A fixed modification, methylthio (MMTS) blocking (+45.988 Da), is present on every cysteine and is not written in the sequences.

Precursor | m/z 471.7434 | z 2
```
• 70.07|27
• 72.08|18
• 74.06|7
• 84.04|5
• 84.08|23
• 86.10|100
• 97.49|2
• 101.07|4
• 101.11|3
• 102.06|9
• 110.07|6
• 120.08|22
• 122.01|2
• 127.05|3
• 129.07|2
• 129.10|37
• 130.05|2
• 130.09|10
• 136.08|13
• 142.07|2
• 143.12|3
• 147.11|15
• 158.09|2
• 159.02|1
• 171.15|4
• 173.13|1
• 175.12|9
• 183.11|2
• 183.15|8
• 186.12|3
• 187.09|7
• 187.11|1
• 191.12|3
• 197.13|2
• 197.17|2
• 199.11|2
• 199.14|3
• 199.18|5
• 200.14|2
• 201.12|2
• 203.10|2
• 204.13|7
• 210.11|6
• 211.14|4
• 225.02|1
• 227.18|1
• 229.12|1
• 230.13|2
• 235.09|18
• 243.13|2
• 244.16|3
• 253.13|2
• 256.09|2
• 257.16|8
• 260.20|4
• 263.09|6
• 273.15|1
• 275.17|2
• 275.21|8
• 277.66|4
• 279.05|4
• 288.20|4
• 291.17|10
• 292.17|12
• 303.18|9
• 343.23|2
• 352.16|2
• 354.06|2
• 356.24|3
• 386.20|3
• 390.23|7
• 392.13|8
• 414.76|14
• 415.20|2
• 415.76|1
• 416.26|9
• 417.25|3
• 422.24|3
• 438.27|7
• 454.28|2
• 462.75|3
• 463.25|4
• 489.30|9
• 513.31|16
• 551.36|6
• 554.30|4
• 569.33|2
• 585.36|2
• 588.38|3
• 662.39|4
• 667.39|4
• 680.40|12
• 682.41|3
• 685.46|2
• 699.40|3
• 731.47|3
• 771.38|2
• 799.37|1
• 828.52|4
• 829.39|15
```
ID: LCEIYKK (near certain, 99%)
Calculated monoisotopic mass: 941.4714 Da; Share of listed intensity explained: 45%; Backbone bonds with an ion: 6 of 6; Protein match: Obg-like ATPase 1 (OLA1, P38219); Location: 73-79
Marked peaks: immonium E-H2O 84.04 | immonium K-NH3 84.08 | immonium L/I 86.10 | immonium K 101.11 | immonium E 102.06 | y1-H2O 129.10 | y1-NH3 130.09 | immonium Y 136.08 | y1 147.11 | a2 235.09 | b2 263.09 | y2 275.21 | b3 392.13 | y6++ 415.20 | y3 438.27 | y4 551.36 | y5-H2O 662.39 | y5 680.40 | y6 829.39

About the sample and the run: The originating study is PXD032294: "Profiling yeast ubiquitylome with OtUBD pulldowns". Material from Saccharomyces cerevisiae was analysed. Recorded for this sample: material: whole cell lysate, affinity pulldown eluate; medium: YPD; time: mid-exponential phase. Protein cleavage by trypsin. Acquired on Q Exactive.